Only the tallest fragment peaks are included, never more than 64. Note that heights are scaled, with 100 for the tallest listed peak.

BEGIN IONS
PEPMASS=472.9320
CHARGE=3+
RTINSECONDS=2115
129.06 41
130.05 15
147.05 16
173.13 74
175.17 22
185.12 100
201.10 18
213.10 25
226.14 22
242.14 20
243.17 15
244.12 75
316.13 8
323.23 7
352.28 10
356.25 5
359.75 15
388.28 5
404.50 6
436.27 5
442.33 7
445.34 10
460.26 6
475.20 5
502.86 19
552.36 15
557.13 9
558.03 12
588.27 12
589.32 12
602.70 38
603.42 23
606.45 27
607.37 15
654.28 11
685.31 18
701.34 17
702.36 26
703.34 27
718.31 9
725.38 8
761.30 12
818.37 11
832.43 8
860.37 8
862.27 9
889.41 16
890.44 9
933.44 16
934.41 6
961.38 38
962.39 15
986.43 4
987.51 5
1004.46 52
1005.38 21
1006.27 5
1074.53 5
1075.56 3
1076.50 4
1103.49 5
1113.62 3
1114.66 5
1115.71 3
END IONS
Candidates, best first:
1. VITVDADGRFVPK [0.99]
Mods: none
Molecular formula: C64H105N17O19
Theoretical neutral mass: 1415.7773 Da
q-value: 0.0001
Observed mass: 1415.774 Da
Order not shown by the fragments: V1-I2, G8-F10
Explained peaks: y1-H2O (129.06); y1 (147.05); a2 (185.12); b2 (213.10); y2-H2O (226.14); y2 (244.12); y6++ (352.28); y8-H2O++ (436.27); y8++ (445.34); y9++ (502.86); y10++ (552.36); y11++ (602.70); y6 (703.34); y7 (818.37); y8 (889.41); y8 isotope (890.44); y9-H2O (986.43); y9-NH3 (987.51); y9 (1004.46); y9 isotope (1005.38); b10 (1074.53); b10 isotope (1075.56); y10 (1103.49)

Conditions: Digested with trypsin. Spectra were acquired by HCD fragmentation; the instrument was Orbitrap Fusion. Fragment tolerance: 0.5 m/z.